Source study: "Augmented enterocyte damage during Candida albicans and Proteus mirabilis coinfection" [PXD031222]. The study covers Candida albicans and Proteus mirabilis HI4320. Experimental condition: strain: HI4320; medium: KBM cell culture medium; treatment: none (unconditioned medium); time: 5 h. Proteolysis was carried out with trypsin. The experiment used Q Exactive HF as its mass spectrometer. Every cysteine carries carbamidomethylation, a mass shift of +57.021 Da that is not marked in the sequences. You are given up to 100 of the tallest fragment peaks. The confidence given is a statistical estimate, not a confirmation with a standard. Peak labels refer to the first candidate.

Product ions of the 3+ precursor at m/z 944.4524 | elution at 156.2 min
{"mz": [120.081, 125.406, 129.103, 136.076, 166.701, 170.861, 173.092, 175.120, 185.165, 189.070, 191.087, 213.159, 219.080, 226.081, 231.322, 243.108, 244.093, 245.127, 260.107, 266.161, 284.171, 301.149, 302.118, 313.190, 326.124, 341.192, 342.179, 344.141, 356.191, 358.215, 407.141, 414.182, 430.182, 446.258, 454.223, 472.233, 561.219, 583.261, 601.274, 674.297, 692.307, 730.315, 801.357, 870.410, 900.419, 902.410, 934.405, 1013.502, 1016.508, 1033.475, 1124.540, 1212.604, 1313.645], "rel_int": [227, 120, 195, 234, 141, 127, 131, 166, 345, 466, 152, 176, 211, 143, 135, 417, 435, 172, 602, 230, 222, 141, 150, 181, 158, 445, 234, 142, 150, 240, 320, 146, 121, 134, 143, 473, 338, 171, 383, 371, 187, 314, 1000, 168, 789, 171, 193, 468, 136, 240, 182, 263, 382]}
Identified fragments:
y(2) +HK 284.171
y(3) +G 341.192
y(4) +M 472.233
y(5) +E 601.274
y(6) +E 730.315
y(7) +A 801.357
y(8) +V 900.419
y(9) +L 1013.502
y(11) +AQ 1212.604
y(12) +T 1313.645
b(2) +MG 189.070
b(3) +A 260.107
b(4) +M[+15.9949] 407.141
b(7) +ATI 692.307
b(9) +NQ 934.405
b(10) +V 1033.475
y(1)-H2O 129.103
y(2)-H2O 266.161
y(4)-H2O 454.223
y(5)-H2O 583.261
y(10)-NH3 1124.540
b(5)-CH4SO 414.182
b(6)-H2O 561.219
b(7)-H2O 674.297
b(9)-CH4SO 870.410
internal AT 173.092
internal VL-CO 185.165
internal VL 213.159
internal AM[+15.9949] 219.080
internal NQ 243.108
internal DQ 244.093
internal TAQ 301.149
internal INQ 356.191
Sequence: MGAM[+15.9949]ATINQVLDQETAQLVAEEMGHK (prob. 0.98)
Molecular formula: C117H195N33O42S3
Calculated mass: 2830.3300 Da
Error: +1.9 ppm
Matched intensity: 77%
Backbone bonds with an ion: 16 of 25
From protein: Translation initiation factor IF-2 (infB, B4F2B9)
Residues: 364-389